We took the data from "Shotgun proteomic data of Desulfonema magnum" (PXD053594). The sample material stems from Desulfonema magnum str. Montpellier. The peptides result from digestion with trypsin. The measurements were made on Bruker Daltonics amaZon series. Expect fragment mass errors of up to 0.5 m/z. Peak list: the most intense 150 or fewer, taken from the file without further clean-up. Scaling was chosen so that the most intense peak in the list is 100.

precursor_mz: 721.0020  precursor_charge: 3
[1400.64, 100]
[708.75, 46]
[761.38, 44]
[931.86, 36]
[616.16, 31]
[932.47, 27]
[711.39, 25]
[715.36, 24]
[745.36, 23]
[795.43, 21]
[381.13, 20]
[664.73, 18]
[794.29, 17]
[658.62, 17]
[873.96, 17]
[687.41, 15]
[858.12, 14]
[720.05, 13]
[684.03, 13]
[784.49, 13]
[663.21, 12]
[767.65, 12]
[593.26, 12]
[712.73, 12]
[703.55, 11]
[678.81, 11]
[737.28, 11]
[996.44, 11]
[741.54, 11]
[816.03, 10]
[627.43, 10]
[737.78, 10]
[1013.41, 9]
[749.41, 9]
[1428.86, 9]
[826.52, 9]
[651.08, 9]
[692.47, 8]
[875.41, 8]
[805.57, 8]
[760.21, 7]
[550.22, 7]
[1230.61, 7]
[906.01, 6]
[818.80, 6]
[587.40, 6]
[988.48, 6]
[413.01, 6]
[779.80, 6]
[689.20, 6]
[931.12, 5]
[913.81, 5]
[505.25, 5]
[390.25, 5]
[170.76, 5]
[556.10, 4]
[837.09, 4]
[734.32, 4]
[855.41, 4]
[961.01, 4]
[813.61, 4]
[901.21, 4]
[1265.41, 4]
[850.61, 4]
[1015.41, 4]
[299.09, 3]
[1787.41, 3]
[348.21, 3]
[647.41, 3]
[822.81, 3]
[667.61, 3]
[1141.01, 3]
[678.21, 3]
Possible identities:
  AVQFEIGWGHQFPAGEEMK | confident
Modifications: none
Formula: C99H141N25O28S
Bond coverage: 12 of 18
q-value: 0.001
Source protein: DUF4198 (dnm_086600, A0A975GT33)
Residues: 40-58
Neutral mass: 2159.984 Da
Stretches of unproven order: A1-V2, F4-E5, H10-Q11, E16-K19
Fragment ions: 1400.64: b12; 708.75: y12^2; 761.38: y7; 931.86: y16^2; 616.16: y11^2; 715.36: precursor-H2O^3; 745.36: b7; 381.13: y7^2; 794.29: y14^2; 593.26: y5; 737.28: y13^2; 996.44: y17^2; 627.43: b11^2; 749.41: b13^2; 1230.61: y11; 587.40: y10^2; 988.48: b9; 390.25: y3-NH3; 813.61: b15^2; 299.09: b3